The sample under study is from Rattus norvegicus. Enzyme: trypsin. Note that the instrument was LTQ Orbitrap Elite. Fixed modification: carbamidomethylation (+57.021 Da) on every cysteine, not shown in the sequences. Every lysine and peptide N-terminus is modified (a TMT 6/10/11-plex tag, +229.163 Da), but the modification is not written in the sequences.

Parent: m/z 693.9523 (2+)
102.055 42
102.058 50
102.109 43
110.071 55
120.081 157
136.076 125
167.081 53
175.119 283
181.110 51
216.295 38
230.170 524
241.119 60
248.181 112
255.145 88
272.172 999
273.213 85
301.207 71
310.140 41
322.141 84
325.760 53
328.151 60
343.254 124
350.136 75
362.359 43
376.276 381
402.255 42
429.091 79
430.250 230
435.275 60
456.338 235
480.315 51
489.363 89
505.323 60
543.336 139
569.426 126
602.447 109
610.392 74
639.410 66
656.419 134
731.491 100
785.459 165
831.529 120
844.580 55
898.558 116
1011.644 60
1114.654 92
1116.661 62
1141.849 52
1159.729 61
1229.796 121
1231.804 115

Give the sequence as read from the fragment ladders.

The precursor m/z of 693.9523 at charge 2+ translates to a neutral mass of 1385.890 Da.

y series, C-terminal residue first, counted from water plus a proton (19.018):
y1 376.276: +357.258 = K(+229.16)
y2 489.363: +113.087 = L/I
y3 602.447: +113.084 = L/I
y4 731.491: +129.044 = E
y5 844.580: +113.089 = L/I
Gap from the last y ion to MH+: 542.32 = a stretch that the mass alone does not identify

Reading the b ions from the N-terminus, with a proton (1.007) as the start:
b1 301.207: +300.200 = A with the terminal +229.16
b2 430.250: +129.043 = E
b3 543.336: +113.086 = L/I
b4 656.419: +113.083 = L/I
b5 785.459: +129.040 = E
b6 898.558: +113.099 = L/I
b7 1011.644: +113.086 = L/I
What is left from the last b ion to MH+ less water: 357.24 = K(+229.16)

This spectrum was matched to AELLEIIK, which has a computed mass of 1385.890 Da. The ladders do not distinguish L from I.

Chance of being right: 0.99
Marked peaks:
102.055	Imm-E
230.170	whole tag
273.213	a1
301.207	b1
376.276	y1
402.255	a2
430.250	b2
489.363	y2
543.336	b3
602.447	y3
656.419	b4
731.491	y4
785.459	b5
844.580	y5
898.558	b6
1011.644	b7